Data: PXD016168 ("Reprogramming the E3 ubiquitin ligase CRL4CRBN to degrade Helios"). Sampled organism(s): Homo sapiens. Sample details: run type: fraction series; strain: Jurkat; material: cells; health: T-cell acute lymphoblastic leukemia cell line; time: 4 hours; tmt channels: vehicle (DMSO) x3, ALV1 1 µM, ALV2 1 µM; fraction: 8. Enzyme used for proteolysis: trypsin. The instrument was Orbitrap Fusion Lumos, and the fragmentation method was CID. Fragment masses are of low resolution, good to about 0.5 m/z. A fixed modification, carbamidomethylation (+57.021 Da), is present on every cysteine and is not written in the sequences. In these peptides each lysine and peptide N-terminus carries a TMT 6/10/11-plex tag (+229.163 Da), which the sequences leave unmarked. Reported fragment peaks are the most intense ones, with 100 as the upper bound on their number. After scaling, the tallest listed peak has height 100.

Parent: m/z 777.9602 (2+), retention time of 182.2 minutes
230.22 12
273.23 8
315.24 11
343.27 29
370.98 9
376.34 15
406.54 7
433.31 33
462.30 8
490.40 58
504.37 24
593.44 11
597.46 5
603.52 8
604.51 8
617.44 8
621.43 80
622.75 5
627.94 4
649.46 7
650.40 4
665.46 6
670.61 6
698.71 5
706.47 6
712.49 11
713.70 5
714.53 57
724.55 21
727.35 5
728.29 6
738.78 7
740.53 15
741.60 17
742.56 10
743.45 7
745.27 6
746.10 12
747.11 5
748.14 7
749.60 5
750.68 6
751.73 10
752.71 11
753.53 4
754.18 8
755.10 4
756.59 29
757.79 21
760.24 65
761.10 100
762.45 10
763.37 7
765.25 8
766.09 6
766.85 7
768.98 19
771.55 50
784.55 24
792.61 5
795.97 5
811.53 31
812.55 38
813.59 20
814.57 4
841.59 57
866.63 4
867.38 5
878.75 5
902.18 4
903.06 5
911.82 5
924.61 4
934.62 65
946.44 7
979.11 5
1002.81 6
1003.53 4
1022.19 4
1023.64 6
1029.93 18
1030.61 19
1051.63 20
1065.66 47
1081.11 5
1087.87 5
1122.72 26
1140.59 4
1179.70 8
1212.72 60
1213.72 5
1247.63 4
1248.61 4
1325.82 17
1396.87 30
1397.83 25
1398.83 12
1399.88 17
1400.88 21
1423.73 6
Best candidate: LFMYGPLAGK
How sure: confident, 99%
Modifications: only the fixed ones
Elemental formula: C69[13C]8H121N13[15N]2O16S
Share of listed intensity explained: 45%
Cleavages seen: 9 of 9
From protein: DmX-like protein 1 (DMXL1, Q9Y485)
Organism: Homo sapiens
Order taken from the database: none
Fragment assignments:
a1	315.24
b1	343.27
y1	376.34
y2	433.31
a2	462.30
b2	490.40
y3	504.37
a3	593.44
b3-H2O	603.52
y4	617.44
b3	621.43
y5	714.53
prec-H2O++	768.98
y6	771.55
b4	784.55
b5	841.59
y7	934.62
a7	1023.64
b7	1051.63
y8	1065.66
b8	1122.72
b9	1179.70
y9	1212.72
y9 isotope	1213.72